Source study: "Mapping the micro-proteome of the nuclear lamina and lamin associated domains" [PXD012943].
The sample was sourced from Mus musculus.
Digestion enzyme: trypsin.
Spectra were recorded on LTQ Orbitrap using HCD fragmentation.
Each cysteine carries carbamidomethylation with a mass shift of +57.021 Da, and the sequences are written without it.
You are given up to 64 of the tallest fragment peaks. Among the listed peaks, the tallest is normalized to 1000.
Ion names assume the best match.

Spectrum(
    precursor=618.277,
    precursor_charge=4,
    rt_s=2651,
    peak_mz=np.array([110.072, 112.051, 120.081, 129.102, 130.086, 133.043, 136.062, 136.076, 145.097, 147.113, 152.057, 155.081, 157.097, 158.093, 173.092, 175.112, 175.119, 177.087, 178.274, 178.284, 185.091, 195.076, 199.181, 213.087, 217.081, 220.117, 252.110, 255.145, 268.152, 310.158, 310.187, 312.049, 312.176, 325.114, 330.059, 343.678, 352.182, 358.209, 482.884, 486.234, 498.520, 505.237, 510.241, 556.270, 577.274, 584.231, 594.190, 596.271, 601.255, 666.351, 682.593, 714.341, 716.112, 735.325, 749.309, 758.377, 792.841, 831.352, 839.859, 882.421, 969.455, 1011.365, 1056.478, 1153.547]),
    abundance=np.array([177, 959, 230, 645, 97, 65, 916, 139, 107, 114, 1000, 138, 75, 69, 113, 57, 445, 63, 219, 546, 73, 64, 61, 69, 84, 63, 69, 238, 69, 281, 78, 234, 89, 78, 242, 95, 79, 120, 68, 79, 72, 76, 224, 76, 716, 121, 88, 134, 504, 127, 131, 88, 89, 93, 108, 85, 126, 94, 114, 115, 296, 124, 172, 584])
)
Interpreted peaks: Imm-H (110.072), y1-NH3 (158.093), y1 (175.119), y2 (312.176), b4 (486.234), y8 2+ (577.274), b5-NH3 (584.231), b5 (601.255), y3 (666.351), b6 (714.341), y11 2+ (735.325), y12 2+ (792.841), y5 (882.421), y6 (969.455), y7 (1056.478), y8 (1153.547)
Rank 1: NEKNDITADSNDPSSTDK(+226.08)HR, probability 0.90
Molecular formula: C98H156N32O41S
Monoisotopic mass: 2469.0826 Da
Bonds covered: 12 of 19
Neutral mass: 2469.079 Da